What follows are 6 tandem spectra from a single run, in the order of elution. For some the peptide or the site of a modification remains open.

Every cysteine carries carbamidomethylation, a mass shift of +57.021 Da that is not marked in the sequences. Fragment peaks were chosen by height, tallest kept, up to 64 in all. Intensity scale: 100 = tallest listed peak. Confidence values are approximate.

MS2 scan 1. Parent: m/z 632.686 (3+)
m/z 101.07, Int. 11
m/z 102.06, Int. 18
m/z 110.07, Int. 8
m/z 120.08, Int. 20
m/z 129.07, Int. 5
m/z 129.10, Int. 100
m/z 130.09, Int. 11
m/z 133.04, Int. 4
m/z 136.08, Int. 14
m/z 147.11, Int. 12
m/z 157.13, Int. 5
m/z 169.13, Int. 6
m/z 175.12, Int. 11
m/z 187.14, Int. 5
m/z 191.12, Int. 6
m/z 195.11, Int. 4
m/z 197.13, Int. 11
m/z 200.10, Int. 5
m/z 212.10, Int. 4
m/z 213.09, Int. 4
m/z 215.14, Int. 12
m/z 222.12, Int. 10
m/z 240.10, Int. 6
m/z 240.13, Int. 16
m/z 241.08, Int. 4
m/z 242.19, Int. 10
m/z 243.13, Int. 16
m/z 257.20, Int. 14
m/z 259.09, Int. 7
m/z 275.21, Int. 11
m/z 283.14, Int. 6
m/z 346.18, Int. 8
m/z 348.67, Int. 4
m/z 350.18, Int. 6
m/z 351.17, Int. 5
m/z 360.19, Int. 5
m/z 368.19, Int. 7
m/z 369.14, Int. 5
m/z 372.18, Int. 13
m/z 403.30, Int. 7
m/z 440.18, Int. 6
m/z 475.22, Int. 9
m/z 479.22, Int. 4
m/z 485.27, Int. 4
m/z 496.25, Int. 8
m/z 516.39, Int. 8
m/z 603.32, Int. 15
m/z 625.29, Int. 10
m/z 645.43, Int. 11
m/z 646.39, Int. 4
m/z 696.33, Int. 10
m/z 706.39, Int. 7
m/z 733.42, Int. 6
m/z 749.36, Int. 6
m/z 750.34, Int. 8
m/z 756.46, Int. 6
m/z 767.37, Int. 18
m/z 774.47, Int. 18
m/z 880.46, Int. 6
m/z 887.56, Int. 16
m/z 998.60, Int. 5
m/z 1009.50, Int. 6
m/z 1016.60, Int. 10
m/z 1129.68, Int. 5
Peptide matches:
1) [-17.0265]-QKQQEAALELEELKKK [firm, 99%]
Explained intensity: 62%; Bonds covered: 14 of 15; Neutral mass: 1895.036 Da; Residues whose order the peaks leave open: Q1-K2
Peak annotations:
m/z 101.07, Int. 11 (Q immonium)
m/z 102.06, Int. 18 (E immonium)
m/z 110.07, Int. 8 (none)
m/z 120.08, Int. 20 (none)
m/z 129.07, Int. 5 (none)
m/z 129.10, Int. 100 (y1-18)
m/z 130.09, Int. 11 (y1-17)
m/z 133.04, Int. 4 (none)
m/z 136.08, Int. 14 (none)
m/z 147.11, Int. 12 (y1)
m/z 157.13, Int. 5 (none)
m/z 169.13, Int. 6 (none)
m/z 175.12, Int. 11 (none)
m/z 187.14, Int. 5 (none)
m/z 191.12, Int. 6 (none)
m/z 195.11, Int. 4 (none)
m/z 197.13, Int. 11 (none)
m/z 200.10, Int. 5 (none)
m/z 212.10, Int. 4 (none)
m/z 213.09, Int. 4 (none)
m/z 215.14, Int. 12 (none)
m/z 222.12, Int. 10 (b2-18)
m/z 240.10, Int. 6 (none)
m/z 240.13, Int. 16 (b2)
m/z 241.08, Int. 4 (none)
m/z 242.19, Int. 10 (none)
m/z 243.13, Int. 16 (none)
m/z 257.20, Int. 14 (y2-18)
m/z 259.09, Int. 7 (none)
m/z 275.21, Int. 11 (y2)
m/z 283.14, Int. 6 (none)
m/z 346.18, Int. 8 (none)
m/z 348.67, Int. 4 (b6^2)
m/z 350.18, Int. 6 (b3-18)
m/z 351.17, Int. 5 (b3-17)
m/z 360.19, Int. 5 (none)
m/z 368.19, Int. 7 (b3)
m/z 369.14, Int. 5 (none)
m/z 372.18, Int. 13 (ELE internal)
m/z 403.30, Int. 7 (y3)
m/z 440.18, Int. 6 (none)
m/z 475.22, Int. 9 (none)
m/z 479.22, Int. 4 (b4-17)
m/z 485.27, Int. 4 (none)
m/z 496.25, Int. 8 (b4)
m/z 516.39, Int. 8 (y4)
m/z 603.32, Int. 15 (none)
m/z 625.29, Int. 10 (b5)
m/z 645.43, Int. 11 (y5)
m/z 646.39, Int. 4 (none)
m/z 696.33, Int. 10 (b6)
m/z 706.39, Int. 7 (none)
m/z 733.42, Int. 6 (none)
m/z 749.36, Int. 6 (b7-18)
m/z 750.34, Int. 8 (b7-17)
m/z 756.46, Int. 6 (y6-18)
m/z 767.37, Int. 18 (b7)
m/z 774.47, Int. 18 (y6)
m/z 880.46, Int. 6 (b8)
m/z 887.56, Int. 16 (y7)
m/z 998.60, Int. 5 (y8-18)
m/z 1009.50, Int. 6 (b9)
m/z 1016.60, Int. 10 (y8)
m/z 1129.68, Int. 5 (y9)

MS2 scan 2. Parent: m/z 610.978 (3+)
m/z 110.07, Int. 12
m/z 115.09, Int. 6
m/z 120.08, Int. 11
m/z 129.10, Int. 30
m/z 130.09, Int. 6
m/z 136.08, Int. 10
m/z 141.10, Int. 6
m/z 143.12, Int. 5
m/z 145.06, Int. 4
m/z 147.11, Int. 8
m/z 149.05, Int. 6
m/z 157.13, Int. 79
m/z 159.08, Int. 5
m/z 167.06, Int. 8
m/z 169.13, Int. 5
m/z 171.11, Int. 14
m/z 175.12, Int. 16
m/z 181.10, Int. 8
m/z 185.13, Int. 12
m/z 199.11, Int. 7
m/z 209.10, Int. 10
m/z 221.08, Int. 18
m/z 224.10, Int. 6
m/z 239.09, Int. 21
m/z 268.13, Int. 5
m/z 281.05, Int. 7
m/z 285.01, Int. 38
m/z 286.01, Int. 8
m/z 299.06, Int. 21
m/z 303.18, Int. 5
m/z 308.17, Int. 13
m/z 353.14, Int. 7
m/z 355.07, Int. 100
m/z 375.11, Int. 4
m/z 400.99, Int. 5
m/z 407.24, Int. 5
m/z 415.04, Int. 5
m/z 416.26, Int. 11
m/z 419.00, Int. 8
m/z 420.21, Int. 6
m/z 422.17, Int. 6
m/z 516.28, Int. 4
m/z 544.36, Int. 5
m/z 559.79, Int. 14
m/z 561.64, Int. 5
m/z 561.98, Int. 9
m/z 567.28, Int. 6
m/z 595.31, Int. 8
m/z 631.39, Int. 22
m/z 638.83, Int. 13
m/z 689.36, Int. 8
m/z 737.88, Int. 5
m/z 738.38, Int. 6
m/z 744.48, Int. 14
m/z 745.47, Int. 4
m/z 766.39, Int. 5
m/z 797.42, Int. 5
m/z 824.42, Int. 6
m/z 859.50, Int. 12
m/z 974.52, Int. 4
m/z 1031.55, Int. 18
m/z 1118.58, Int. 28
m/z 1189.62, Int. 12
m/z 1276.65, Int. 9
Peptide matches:
1) AIN[+0.9840]GPTSASGDDISKLQR [firm, 99%]
Explained intensity: 40%; Bonds covered: 16 of 17; Neutral mass: 1829.912 Da; Residues whose order the peaks leave open: A1-I2
Peak annotations:
m/z 110.07, Int. 12 (none)
m/z 115.09, Int. 6 (none)
m/z 120.08, Int. 11 (none)
m/z 129.10, Int. 30 (none)
m/z 130.09, Int. 6 (none)
m/z 136.08, Int. 10 (none)
m/z 141.10, Int. 6 (none)
m/z 143.12, Int. 5 (none)
m/z 145.06, Int. 4 (none)
m/z 147.11, Int. 8 (none)
m/z 149.05, Int. 6 (none)
m/z 157.13, Int. 79 (a2)
m/z 159.08, Int. 5 (none)
m/z 167.06, Int. 8 (none)
m/z 169.13, Int. 5 (none)
m/z 171.11, Int. 14 (none)
m/z 175.12, Int. 16 (y1)
m/z 181.10, Int. 8 (none)
m/z 185.13, Int. 12 (b2)
m/z 199.11, Int. 7 (none)
m/z 209.10, Int. 10 (none)
m/z 221.08, Int. 18 (none)
m/z 224.10, Int. 6 (none)
m/z 239.09, Int. 21 (none)
m/z 268.13, Int. 5 (none)
m/z 281.05, Int. 7 (none)
m/z 285.01, Int. 38 (none)
m/z 286.01, Int. 8 (none)
m/z 299.06, Int. 21 (none)
m/z 303.18, Int. 5 (y2)
m/z 308.17, Int. 13 (none)
m/z 353.14, Int. 7 (none)
m/z 355.07, Int. 100 (none)
m/z 375.11, Int. 4 (SGDD internal)
m/z 400.99, Int. 5 (none)
m/z 407.24, Int. 5 (none)
m/z 415.04, Int. 5 (none)
m/z 416.26, Int. 11 (y3)
m/z 419.00, Int. 8 (none)
m/z 420.21, Int. 6 (none)
m/z 422.17, Int. 6 (none)
m/z 516.28, Int. 4 (y9^2)
m/z 544.36, Int. 5 (y4)
m/z 559.79, Int. 14 (y10^2)
m/z 561.64, Int. 5 (none)
m/z 561.98, Int. 9 (none)
m/z 567.28, Int. 6 (none)
m/z 595.31, Int. 8 (y11^2)
m/z 631.39, Int. 22 (y5)
m/z 638.83, Int. 13 (y12^2)
m/z 689.36, Int. 8 (y13^2)
m/z 737.88, Int. 5 (y14^2)
m/z 738.38, Int. 6 (y14^2 M+1)
m/z 744.48, Int. 14 (y6)
m/z 745.47, Int. 4 (none)
m/z 766.39, Int. 5 (y15^2)
m/z 797.42, Int. 5 (none)
m/z 824.42, Int. 6 (none)
m/z 859.50, Int. 12 (y7)
m/z 974.52, Int. 4 (y8)
m/z 1031.55, Int. 18 (y9)
m/z 1118.58, Int. 28 (y10)
m/z 1189.62, Int. 12 (y11)
m/z 1276.65, Int. 9 (y12)

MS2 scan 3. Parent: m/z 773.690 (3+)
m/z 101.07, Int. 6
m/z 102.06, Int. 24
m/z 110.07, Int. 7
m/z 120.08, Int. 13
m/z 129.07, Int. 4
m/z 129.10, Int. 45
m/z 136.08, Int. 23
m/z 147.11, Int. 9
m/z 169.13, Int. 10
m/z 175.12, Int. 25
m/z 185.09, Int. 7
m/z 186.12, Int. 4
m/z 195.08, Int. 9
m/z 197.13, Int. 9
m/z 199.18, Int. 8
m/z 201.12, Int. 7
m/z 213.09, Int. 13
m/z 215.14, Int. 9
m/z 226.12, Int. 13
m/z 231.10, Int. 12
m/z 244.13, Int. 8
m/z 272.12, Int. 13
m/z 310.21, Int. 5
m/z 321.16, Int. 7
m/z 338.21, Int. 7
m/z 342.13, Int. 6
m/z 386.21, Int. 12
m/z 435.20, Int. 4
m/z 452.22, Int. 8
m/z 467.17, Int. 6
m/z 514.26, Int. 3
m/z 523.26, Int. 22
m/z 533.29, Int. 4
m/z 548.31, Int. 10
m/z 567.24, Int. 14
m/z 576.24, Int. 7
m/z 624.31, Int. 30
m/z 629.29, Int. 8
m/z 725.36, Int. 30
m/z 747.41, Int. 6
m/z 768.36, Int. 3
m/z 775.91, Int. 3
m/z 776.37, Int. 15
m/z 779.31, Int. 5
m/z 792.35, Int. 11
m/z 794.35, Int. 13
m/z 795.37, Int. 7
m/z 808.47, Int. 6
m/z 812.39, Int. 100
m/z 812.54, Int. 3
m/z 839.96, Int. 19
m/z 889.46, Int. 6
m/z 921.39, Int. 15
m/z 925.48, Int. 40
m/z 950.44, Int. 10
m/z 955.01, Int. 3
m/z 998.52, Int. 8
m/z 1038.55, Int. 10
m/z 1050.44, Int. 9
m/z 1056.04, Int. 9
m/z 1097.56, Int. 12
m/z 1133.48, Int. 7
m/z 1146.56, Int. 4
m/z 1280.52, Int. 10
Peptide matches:
1) DGVNKDYEETELISTTANYR at M+1 [good, 90%]
Explained intensity: 59%; Bonds covered: 15 of 19; Neutral mass: 2318.048 Da (M+1 peak); Residues whose order the peaks leave open: D1-V3, N4-K5, N18-Y19
Peak annotations:
m/z 101.07, Int. 6 (none)
m/z 102.06, Int. 24 (E immonium)
m/z 110.07, Int. 7 (none)
m/z 120.08, Int. 13 (none)
m/z 129.07, Int. 4 (none)
m/z 129.10, Int. 45 (none)
m/z 136.08, Int. 23 (Y immonium)
m/z 147.11, Int. 9 (none)
m/z 169.13, Int. 10 (none)
m/z 175.12, Int. 25 (y1)
m/z 185.09, Int. 7 (none)
m/z 186.12, Int. 4 (none)
m/z 195.08, Int. 9 (none)
m/z 197.13, Int. 9 (none)
m/z 199.18, Int. 8 (none)
m/z 201.12, Int. 7 (IS internal)
m/z 213.09, Int. 13 (ET-18 internal)
m/z 215.14, Int. 9 (none)
m/z 226.12, Int. 13 (none)
m/z 231.10, Int. 12 (ET internal)
m/z 244.13, Int. 8 (a3)
m/z 272.12, Int. 13 (b3)
m/z 310.21, Int. 5 (none)
m/z 321.16, Int. 7 (y2-17)
m/z 338.21, Int. 7 (none)
m/z 342.13, Int. 6 (none)
m/z 386.21, Int. 12 (none)
m/z 435.20, Int. 4 (y3-17)
m/z 452.22, Int. 8 (y3)
m/z 467.17, Int. 6 (none)
m/z 514.26, Int. 3 (b5)
m/z 523.26, Int. 22 (y4)
m/z 533.29, Int. 4 (none)
m/z 548.31, Int. 10 (none)
m/z 567.24, Int. 14 (b10-18^2)
m/z 576.24, Int. 7 (b10^2)
m/z 624.31, Int. 30 (y5)
m/z 629.29, Int. 8 (b6)
m/z 725.36, Int. 30 (y6)
m/z 747.41, Int. 6 (none)
m/z 768.36, Int. 3 (none)
m/z 775.91, Int. 3 (none)
m/z 776.37, Int. 15 (none)
m/z 779.31, Int. 5 (none)
m/z 792.35, Int. 11 (b7)
m/z 794.35, Int. 13 (none)
m/z 795.37, Int. 7 (y7-17)
m/z 808.47, Int. 6 (none)
m/z 812.39, Int. 100 (y7)
m/z 812.54, Int. 3 (none)
m/z 839.96, Int. 19 (none)
m/z 889.46, Int. 6 (none)
m/z 921.39, Int. 15 (b8)
m/z 925.48, Int. 40 (y8)
m/z 950.44, Int. 10 (none)
m/z 955.01, Int. 3 (none)
m/z 998.52, Int. 8 (none)
m/z 1038.55, Int. 10 (y9)
m/z 1050.44, Int. 9 (b9)
m/z 1056.04, Int. 9 (none)
m/z 1097.56, Int. 12 (none)
m/z 1133.48, Int. 7 (b10-18)
m/z 1146.56, Int. 4 (none)
m/z 1280.52, Int. 10 (b11)

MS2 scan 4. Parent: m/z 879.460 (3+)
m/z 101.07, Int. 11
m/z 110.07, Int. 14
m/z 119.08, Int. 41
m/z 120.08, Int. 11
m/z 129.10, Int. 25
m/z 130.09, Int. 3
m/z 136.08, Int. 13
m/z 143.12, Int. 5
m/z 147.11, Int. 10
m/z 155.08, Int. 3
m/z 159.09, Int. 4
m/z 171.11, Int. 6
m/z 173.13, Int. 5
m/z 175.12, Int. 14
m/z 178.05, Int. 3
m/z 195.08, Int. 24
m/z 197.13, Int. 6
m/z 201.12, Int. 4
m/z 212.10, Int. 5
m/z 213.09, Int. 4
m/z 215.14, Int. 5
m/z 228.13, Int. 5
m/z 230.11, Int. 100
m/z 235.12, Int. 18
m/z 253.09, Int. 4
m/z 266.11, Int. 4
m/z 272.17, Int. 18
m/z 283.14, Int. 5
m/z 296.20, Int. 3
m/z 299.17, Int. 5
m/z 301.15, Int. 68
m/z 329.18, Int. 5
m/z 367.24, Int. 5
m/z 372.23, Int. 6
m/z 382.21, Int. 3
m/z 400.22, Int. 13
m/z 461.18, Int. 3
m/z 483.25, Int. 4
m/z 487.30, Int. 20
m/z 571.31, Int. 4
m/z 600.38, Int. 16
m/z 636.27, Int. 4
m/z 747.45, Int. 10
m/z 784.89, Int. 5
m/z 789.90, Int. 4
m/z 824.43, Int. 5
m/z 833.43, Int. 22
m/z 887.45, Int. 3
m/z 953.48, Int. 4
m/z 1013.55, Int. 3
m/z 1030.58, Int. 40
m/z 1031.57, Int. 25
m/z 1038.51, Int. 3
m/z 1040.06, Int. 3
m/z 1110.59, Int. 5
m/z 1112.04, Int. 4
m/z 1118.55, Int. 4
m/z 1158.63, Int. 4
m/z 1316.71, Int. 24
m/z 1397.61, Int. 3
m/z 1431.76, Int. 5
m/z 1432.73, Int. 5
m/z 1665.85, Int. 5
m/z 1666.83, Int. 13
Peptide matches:
1) TQAVLTVQEPHDGTQPWFISKPR at M+1 [good, 90%]
Explained intensity: 69%; Bonds covered: 14 of 22; Neutral mass: 2635.358 Da (M+1 peak); Residues whose order the peaks leave open: T1-Q2, L5-E9, H11-D12, G13-T14, P16-W17
Peak annotations:
m/z 101.07, Int. 11 (Q immonium)
m/z 110.07, Int. 14 (H immonium)
m/z 119.08, Int. 41 (none)
m/z 120.08, Int. 11 (F immonium)
m/z 129.10, Int. 25 (none)
m/z 130.09, Int. 3 (none)
m/z 136.08, Int. 13 (none)
m/z 143.12, Int. 5 (AV-28 internal)
m/z 147.11, Int. 10 (none)
m/z 155.08, Int. 3 (none)
m/z 159.09, Int. 4 (W immonium)
m/z 171.11, Int. 6 (AV internal)
m/z 173.13, Int. 5 (TV-28 internal)
m/z 175.12, Int. 14 (y1)
m/z 178.05, Int. 3 (none)
m/z 195.08, Int. 24 (none)
m/z 197.13, Int. 6 (LT-18 internal)
m/z 201.12, Int. 4 (TV internal)
m/z 212.10, Int. 5 (b2-18)
m/z 213.09, Int. 4 (b2-17)
m/z 215.14, Int. 5 (LT internal)
m/z 228.13, Int. 5 (VQ internal)
m/z 230.11, Int. 100 (b2)
m/z 235.12, Int. 18 (PH internal)
m/z 253.09, Int. 4 (HD internal)
m/z 266.11, Int. 4 (none)
m/z 272.17, Int. 18 (y2)
m/z 283.14, Int. 5 (b3-18)
m/z 296.20, Int. 3 (none)
m/z 299.17, Int. 5 (none)
m/z 301.15, Int. 68 (b3)
m/z 329.18, Int. 5 (TVQ internal)
m/z 367.24, Int. 5 (none)
m/z 372.23, Int. 6 (a4)
m/z 382.21, Int. 3 (b4-18)
m/z 400.22, Int. 13 (b4)
m/z 461.18, Int. 3 (none)
m/z 483.25, Int. 4 (none)
m/z 487.30, Int. 20 (y4)
m/z 571.31, Int. 4 (y9-17^2)
m/z 600.38, Int. 16 (y5)
m/z 636.27, Int. 4 (PHDGTQ internal)
m/z 747.45, Int. 10 (y6)
m/z 784.89, Int. 5 (y13^2)
m/z 789.90, Int. 4 (none)
m/z 824.43, Int. 5 (y14-18^2)
m/z 833.43, Int. 22 (y14^2)
m/z 887.45, Int. 3 (none)
m/z 953.48, Int. 4 (none)
m/z 1013.55, Int. 3 (y8-17)
m/z 1030.58, Int. 40 (y8)
m/z 1031.57, Int. 25 (none)
m/z 1038.51, Int. 3 (none)
m/z 1040.06, Int. 3 (none)
m/z 1110.59, Int. 5 (none)
m/z 1112.04, Int. 4 (none)
m/z 1118.55, Int. 4 (b20^2)
m/z 1158.63, Int. 4 (y9)
m/z 1316.71, Int. 24 (y11)
m/z 1397.61, Int. 3 (none)
m/z 1431.76, Int. 5 (none)
m/z 1432.73, Int. 5 (none)
m/z 1665.85, Int. 5 (y14)
m/z 1666.83, Int. 13 (none)

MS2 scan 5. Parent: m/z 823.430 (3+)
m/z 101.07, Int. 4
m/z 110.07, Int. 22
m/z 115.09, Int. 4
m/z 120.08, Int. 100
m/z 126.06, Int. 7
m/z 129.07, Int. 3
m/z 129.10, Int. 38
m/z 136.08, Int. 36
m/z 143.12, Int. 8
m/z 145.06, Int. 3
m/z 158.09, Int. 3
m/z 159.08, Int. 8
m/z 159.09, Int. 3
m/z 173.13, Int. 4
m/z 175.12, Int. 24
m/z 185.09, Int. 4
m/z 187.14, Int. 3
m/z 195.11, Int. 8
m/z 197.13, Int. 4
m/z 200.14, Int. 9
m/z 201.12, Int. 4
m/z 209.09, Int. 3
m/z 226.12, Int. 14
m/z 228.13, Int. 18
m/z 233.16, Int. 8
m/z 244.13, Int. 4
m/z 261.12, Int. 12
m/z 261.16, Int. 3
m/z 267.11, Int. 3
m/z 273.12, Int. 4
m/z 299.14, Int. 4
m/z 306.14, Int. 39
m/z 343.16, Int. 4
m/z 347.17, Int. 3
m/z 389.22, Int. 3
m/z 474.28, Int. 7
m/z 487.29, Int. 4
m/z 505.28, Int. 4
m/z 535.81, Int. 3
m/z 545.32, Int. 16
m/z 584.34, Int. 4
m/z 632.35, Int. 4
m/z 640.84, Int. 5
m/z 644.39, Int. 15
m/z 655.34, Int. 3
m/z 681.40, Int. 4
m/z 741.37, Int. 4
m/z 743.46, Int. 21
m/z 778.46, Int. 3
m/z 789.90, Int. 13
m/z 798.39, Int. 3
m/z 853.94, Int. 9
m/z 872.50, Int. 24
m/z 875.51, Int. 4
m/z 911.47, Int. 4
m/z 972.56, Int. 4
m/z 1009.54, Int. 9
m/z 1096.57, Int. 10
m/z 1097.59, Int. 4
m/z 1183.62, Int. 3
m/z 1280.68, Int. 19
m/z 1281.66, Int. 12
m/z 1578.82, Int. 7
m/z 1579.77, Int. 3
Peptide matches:
1) TGFINLDKPSNPSSHEVVAWIR at M+1 [good, 90%]
Explained intensity: 66%; Bonds covered: 16 of 21; Neutral mass: 2467.268 Da (M+1 peak); Residues whose order the peaks leave open: T1-G2, I4-L6, S10-N11, W20-I21
Peak annotations:
m/z 101.07, Int. 4 (none)
m/z 110.07, Int. 22 (H immonium)
m/z 115.09, Int. 4 (none)
m/z 120.08, Int. 100 (F immonium)
m/z 126.06, Int. 7 (none)
m/z 129.07, Int. 3 (none)
m/z 129.10, Int. 38 (none)
m/z 136.08, Int. 36 (none)
m/z 143.12, Int. 8 (none)
m/z 145.06, Int. 3 (none)
m/z 158.09, Int. 3 (y1-17)
m/z 159.08, Int. 8 (b2)
m/z 159.09, Int. 3 (W immonium)
m/z 173.13, Int. 4 (none)
m/z 175.12, Int. 24 (y1)
m/z 185.09, Int. 4 (PS internal)
m/z 187.14, Int. 3 (none)
m/z 195.11, Int. 8 (none)
m/z 197.13, Int. 4 (none)
m/z 200.14, Int. 9 (IN-28 internal)
m/z 201.12, Int. 4 (none)
m/z 209.09, Int. 3 (none)
m/z 226.12, Int. 14 (none)
m/z 228.13, Int. 18 (IN internal)
m/z 233.16, Int. 8 (FI-28 internal)
m/z 244.13, Int. 4 (DK internal)
m/z 261.12, Int. 12 (none)
m/z 261.16, Int. 3 (FI internal)
m/z 267.11, Int. 3 (HE internal)
m/z 273.12, Int. 4 (none)
m/z 299.14, Int. 4 (PSN internal)
m/z 306.14, Int. 39 (b3)
m/z 343.16, Int. 4 (NLD internal)
m/z 347.17, Int. 3 (none)
m/z 389.22, Int. 3 (none)
m/z 474.28, Int. 7 (y3)
m/z 487.29, Int. 4 (none)
m/z 505.28, Int. 4 (y8^2)
m/z 535.81, Int. 3 (none)
m/z 545.32, Int. 16 (y4)
m/z 584.34, Int. 4 (none)
m/z 632.35, Int. 4 (none)
m/z 640.84, Int. 5 (y11^2)
m/z 644.39, Int. 15 (y5)
m/z 655.34, Int. 3 (none)
m/z 681.40, Int. 4 (none)
m/z 741.37, Int. 4 (y13^2)
m/z 743.46, Int. 21 (y6)
m/z 778.46, Int. 3 (none)
m/z 789.90, Int. 13 (y14^2)
m/z 798.39, Int. 3 (b15^2)
m/z 853.94, Int. 9 (y15^2)
m/z 872.50, Int. 24 (y7)
m/z 875.51, Int. 4 (none)
m/z 911.47, Int. 4 (y16^2)
m/z 972.56, Int. 4 (none)
m/z 1009.54, Int. 9 (y8)
m/z 1096.57, Int. 10 (y9)
m/z 1097.59, Int. 4 (none)
m/z 1183.62, Int. 3 (y10)
m/z 1280.68, Int. 19 (y11)
m/z 1281.66, Int. 12 (none)
m/z 1578.82, Int. 7 (y14)
m/z 1579.77, Int. 3 (none)

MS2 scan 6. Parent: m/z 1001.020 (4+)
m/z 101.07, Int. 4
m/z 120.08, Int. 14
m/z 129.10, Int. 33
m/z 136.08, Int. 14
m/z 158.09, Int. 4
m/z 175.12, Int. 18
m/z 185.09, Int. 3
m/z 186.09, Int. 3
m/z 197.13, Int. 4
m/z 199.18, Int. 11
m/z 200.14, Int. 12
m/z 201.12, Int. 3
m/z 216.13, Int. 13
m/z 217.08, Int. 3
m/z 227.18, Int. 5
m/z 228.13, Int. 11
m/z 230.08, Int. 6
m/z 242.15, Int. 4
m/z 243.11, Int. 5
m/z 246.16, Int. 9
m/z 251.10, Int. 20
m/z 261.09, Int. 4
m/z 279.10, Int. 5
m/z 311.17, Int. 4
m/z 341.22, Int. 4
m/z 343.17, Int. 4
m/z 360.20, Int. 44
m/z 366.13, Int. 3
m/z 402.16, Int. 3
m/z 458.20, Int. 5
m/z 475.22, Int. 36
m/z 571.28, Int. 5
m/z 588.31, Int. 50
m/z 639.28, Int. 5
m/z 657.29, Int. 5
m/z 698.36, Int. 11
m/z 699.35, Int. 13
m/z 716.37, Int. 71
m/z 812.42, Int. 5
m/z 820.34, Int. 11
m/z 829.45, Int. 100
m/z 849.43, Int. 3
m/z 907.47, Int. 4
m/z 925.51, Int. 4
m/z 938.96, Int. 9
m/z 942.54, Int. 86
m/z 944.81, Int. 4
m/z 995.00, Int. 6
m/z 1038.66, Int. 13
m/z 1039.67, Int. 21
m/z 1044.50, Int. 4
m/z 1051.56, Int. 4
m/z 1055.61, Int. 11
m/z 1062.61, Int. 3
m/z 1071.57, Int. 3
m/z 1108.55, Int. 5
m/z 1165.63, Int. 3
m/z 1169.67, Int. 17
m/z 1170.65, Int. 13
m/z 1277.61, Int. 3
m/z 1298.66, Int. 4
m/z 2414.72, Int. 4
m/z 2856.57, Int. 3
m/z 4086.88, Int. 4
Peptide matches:
1) DYSKYYKTIDDLKNQILNLTTDNAN[+0.9840]ILLQIDNAR [tentative, 55%]
2) DYSKYYKTIDDLKNQILNLTTDN[+0.9840]ANILLQIDNAR [speculative, 15%]
3) DYSKYYKTIDDLKNQILNLTTDNANILLQIDNAR at M+1 [speculative, 15%]
4) DYSKYYKTIDDLKNQILN[+0.9840]LTTDNANILLQIDNAR [speculative, 5%]
Neutral mass: 4000.051 Da
Peak annotations (first sequence):
m/z 101.07, Int. 4 (Q immonium)
m/z 120.08, Int. 14 (none)
m/z 129.10, Int. 33 (none)
m/z 136.08, Int. 14 (Y immonium)
m/z 158.09, Int. 4 (y1-17)
m/z 175.12, Int. 18 (y1)
m/z 185.09, Int. 3 (none)
m/z 186.09, Int. 3 (NA internal)
m/z 197.13, Int. 4 (none)
m/z 199.18, Int. 11 (IL-28 internal)
m/z 200.14, Int. 12 (LN-28 internal)
m/z 201.12, Int. 3 (none)
m/z 216.13, Int. 13 (SK internal)
m/z 217.08, Int. 3 (TD internal)
m/z 227.18, Int. 5 (IL internal)
m/z 228.13, Int. 11 (LN internal)
m/z 230.08, Int. 6 (DN internal)
m/z 242.15, Int. 4 (QI internal)
m/z 243.11, Int. 5 (NQ internal)
m/z 246.16, Int. 9 (y2)
m/z 251.10, Int. 20 (a2)
m/z 261.09, Int. 4 (b2-18)
m/z 279.10, Int. 5 (b2)
m/z 311.17, Int. 4 (none)
m/z 341.22, Int. 4 (ILN internal)
m/z 343.17, Int. 4 (y3-17)
m/z 360.20, Int. 44 (y3)
m/z 366.13, Int. 3 (b3)
m/z 402.16, Int. 3 (b6-17^2)
m/z 458.20, Int. 5 (y4-17)
m/z 475.22, Int. 36 (y4)
m/z 571.28, Int. 5 (y5-17)
m/z 588.31, Int. 50 (y5)
m/z 639.28, Int. 5 (b5-18)
m/z 657.29, Int. 5 (b5)
m/z 698.36, Int. 11 (y6-18)
m/z 699.35, Int. 13 (y6-17)
m/z 716.37, Int. 71 (y6)
m/z 812.42, Int. 5 (y7-17)
m/z 820.34, Int. 11 (b6)
m/z 829.45, Int. 100 (y7)
m/z 849.43, Int. 3 (none)
m/z 907.47, Int. 4 (none)
m/z 925.51, Int. 4 (y8-17)
m/z 938.96, Int. 9 (none)
m/z 942.54, Int. 86 (y8)
m/z 944.81, Int. 4 (none)
m/z 995.00, Int. 6 (b16^2)
m/z 1038.66, Int. 13 (none)
m/z 1039.67, Int. 21 (none)
m/z 1044.50, Int. 4 (none)
m/z 1051.56, Int. 4 (none)
m/z 1055.61, Int. 11 (y9)
m/z 1062.61, Int. 3 (none)
m/z 1071.57, Int. 3 (none)
m/z 1108.55, Int. 5 (b18^2)
m/z 1165.63, Int. 3 (none)
m/z 1169.67, Int. 17 (none)
m/z 1170.65, Int. 13 (y10)
m/z 1277.61, Int. 3 (b10)
m/z 1298.66, Int. 4 (none)
m/z 2414.72, Int. 4 (none)
m/z 2856.57, Int. 3 (none)
m/z 4086.88, Int. 4 (none)

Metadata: Sample from Homo sapiens. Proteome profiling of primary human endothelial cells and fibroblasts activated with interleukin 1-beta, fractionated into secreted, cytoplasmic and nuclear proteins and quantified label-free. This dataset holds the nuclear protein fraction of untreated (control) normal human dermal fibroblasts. Sample conditions: material: primary fibroblasts; treatment: untreated control; extract: nuclear protein fraction; method: LC-MS/MS Q Exactive, data-dependent, label-free. Peptides were generated by digestion with trypsin. The fragmentation method was HCD.